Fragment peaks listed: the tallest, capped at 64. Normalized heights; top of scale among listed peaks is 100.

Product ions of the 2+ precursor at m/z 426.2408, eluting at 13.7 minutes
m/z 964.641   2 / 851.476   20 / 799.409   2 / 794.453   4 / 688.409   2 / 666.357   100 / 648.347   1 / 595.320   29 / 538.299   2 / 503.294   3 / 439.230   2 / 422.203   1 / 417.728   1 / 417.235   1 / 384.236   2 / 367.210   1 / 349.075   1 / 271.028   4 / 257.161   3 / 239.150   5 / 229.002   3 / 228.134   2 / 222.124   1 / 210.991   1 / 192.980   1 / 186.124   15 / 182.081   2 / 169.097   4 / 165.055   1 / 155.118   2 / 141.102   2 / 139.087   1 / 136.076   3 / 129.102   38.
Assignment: GKAGVRTY
Match probability: 0.99
Close rivals: nothing close
Molecular formula: C37H62N12O11; Calculated monoisotopic mass: 850.4661 Da; Matched intensity: 75%; Bonds covered: 6 of 7; Source protein: Versican core protein (VCAN, P13611); Neutral mass: 850.467 Da
Annotated peaks:
182.081  y1
439.230  y3
538.299  y4
595.320  y5
666.357  y6
794.453  y7
186.124  b2
257.161  b3
422.203  y3-17
648.347  y6-18
169.097  b2-17
239.150  b3-18
417.235  parent-18(2+)
417.728  parent-17(2+)
851.476  parent
228.134  int AGV
384.236  int AGVR
136.076  Imm-Y

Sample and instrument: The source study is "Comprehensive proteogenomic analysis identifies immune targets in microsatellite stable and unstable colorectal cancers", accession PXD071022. The analysed material came from Homo sapiens. Frozen tumour tissue was homogenised and lysed in CHAPS. MHC I complexes were immunoprecipitated with W6/32, eluted with acid and peptides desalted on C18 stage tips. Runs used a nanoLC Aurora 25 cm C18 column with a 106 min gradient on an Orbitrap Ascend in DDA mode. Conditions of this sample: material: primary tumor tissue (colon); clinical group: colorectal adenocarcinoma; extract: HLA class I peptides (W6/32 immunoprecipitation). No protease digestion was performed before the peptides were measured. The data come from Orbitrap Ascend.